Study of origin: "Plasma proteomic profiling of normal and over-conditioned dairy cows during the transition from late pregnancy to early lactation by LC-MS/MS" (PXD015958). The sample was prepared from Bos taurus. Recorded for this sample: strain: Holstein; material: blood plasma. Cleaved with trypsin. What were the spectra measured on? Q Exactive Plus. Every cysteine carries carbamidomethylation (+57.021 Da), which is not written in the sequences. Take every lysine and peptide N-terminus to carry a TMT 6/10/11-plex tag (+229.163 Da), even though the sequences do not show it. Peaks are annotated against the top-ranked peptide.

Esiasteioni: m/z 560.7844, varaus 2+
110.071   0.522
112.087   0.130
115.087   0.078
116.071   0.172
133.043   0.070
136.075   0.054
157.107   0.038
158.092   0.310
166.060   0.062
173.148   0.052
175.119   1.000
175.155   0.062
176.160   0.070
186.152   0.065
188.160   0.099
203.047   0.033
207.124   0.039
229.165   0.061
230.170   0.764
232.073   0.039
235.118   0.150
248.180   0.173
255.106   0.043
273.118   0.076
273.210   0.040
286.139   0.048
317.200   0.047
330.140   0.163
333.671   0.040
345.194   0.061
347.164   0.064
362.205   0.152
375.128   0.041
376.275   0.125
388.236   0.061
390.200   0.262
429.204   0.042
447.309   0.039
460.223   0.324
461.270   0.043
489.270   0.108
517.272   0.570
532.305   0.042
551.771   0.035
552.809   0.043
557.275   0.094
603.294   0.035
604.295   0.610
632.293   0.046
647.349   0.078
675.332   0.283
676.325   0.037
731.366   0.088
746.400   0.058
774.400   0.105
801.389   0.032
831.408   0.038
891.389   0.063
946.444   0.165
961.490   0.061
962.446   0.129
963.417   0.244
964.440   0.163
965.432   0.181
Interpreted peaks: 175.12: y1 | 347.16: y3 | 517.27: y5 | 632.29: y6 | 731.37: y7 | 390.20: b1 | 489.27: b2 | 604.30: b3 | 675.33: b4 | 774.40: b5 | 946.44: b7 | 157.11: y1-H2O | 158.09: y1-NH3 | 273.12: y2-NH3 | 330.14: y3-NH3 | 429.20: y4-NH3 | 362.21: a1 | 461.27: a2 | 746.40: a5 | 286.14: int VDA | 112.09: Imm-R-NH3 | 133.04: Imm-C(cam) | 230.17: intact tag
Proposed peptide: CVDAVGDR
Est. probability: 0.99
PTMs: only the fixed ones | Molecular formula: C42[13C]4H78N13[15N]O16S | Intensity explained: 58% | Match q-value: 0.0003 | Source protein: Complement component C9 (C9, Q3MHN2) | Protein positions: 76-83 | Observed mass: 1119.554 Da | Stretches of unproven order: G6-D7